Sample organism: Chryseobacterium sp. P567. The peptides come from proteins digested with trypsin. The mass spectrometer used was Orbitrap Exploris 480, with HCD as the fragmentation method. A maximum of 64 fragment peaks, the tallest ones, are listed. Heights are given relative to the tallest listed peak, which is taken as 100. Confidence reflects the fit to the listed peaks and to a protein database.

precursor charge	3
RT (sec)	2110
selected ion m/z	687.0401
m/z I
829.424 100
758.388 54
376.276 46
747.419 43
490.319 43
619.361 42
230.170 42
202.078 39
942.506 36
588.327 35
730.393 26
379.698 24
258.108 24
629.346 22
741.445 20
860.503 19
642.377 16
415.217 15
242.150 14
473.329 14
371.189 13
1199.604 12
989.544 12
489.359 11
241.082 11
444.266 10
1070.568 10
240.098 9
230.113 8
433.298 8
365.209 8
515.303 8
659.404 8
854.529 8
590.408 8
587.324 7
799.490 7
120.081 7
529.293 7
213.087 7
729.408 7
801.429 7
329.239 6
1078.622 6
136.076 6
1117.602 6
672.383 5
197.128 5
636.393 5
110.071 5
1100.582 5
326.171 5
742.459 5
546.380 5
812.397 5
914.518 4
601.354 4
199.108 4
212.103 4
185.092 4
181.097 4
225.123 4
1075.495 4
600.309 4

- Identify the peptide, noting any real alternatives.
  [+229.1629]-VDANEAIQEIQENK[+229.1629]
Assignment confidence: 99%

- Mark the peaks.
  - QE-CO internal, 230.113
- tag ion, 230.170
- QE-H2O internal, 240.098
- IQ internal, 242.150
- QE internal, 258.108
- b1, 329.239
- y4-H2O^2+, 365.209
- IQE internal, 371.189
- y1, 376.276
- b2, 444.266
- y2, 490.319
- b3, 515.303
- y3-H2O, 601.354
- y3, 619.361
- b4, 629.346
- y4-H2O, 729.408
- y4-NH3, 730.393
- y4, 747.419
- b5, 758.388
- a6, 801.429
- b6-NH3, 812.397
- b6, 829.424
- y5, 860.503
- a7, 914.518
- b7, 942.506
- y6, 989.544
- b8, 1070.568
- y7-NH3, 1100.582
- y7, 1117.602
- b9, 1199.604

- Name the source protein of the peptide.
  Type VI secretion system contractile sheath small subunit (EU348_16565, A0A411DQP1, Chryseobacterium indologenes), residues 53 to 66 (shared; other genes: 2).

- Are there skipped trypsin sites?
  The peptide contains none.